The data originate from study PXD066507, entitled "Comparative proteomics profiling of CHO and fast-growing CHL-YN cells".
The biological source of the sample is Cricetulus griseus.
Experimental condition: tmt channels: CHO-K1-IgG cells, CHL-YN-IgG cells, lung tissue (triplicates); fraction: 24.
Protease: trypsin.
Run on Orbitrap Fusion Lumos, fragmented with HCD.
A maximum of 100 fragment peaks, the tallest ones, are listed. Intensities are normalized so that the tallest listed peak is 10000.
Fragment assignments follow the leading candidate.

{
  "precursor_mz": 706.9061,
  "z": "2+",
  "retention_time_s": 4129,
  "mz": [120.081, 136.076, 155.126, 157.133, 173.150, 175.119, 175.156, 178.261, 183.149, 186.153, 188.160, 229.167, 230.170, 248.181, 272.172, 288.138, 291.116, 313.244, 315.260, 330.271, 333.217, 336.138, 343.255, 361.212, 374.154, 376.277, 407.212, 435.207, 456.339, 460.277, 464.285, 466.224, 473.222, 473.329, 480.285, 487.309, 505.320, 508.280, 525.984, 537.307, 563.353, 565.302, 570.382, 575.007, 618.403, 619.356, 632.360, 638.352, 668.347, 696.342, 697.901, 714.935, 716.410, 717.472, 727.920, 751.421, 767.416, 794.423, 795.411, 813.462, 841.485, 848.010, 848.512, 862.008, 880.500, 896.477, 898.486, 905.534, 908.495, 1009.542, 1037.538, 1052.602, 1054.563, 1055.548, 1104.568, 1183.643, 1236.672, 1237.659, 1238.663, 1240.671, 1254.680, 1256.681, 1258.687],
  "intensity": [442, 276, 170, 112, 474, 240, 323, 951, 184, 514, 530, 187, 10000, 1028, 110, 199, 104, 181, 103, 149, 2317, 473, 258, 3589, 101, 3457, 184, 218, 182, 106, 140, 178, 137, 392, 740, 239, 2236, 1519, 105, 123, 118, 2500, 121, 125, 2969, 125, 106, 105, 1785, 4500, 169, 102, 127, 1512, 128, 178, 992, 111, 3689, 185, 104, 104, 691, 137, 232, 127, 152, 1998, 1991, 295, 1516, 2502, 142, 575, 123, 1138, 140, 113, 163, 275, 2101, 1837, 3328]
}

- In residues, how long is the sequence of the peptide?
  A total of 8 residues.

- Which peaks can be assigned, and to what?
  whole tag at 230.170 | b4 at 696.342 | b5 at 795.411 | b1 at 361.212 | y1 at 376.277 | y3 at 618.403 | y7 at 1052.602 | b3 at 565.302 | a1 at 333.217 | y2 at 505.320 | y6 at 905.534 | b6 at 908.495 | a4 at 668.347 | b2 at 508.280 | b7 at 1037.538 | y4 at 717.472 | a5 at 767.416 | a2 at 480.285 | y5 at 848.512 | int FGM at 336.138 | Imm-F at 120.081 | a7 at 1009.542 | y2-18 at 487.309 | a6 at 880.500 | int FGMV at 435.207 | int GMV at 288.138 | precursor-18^2 at 697.901 | a3 at 537.307

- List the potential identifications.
  [TMT6plex]-MFGMVLEK[TMT6plex] (0.99)

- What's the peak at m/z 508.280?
  The signal at m/z 508.280 is annotated b2: the first 2 residues (MF), charge 1+.

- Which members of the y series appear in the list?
  y1, y2, y3, y4, y5, y6 and y7.

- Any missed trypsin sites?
  No missed cleavages.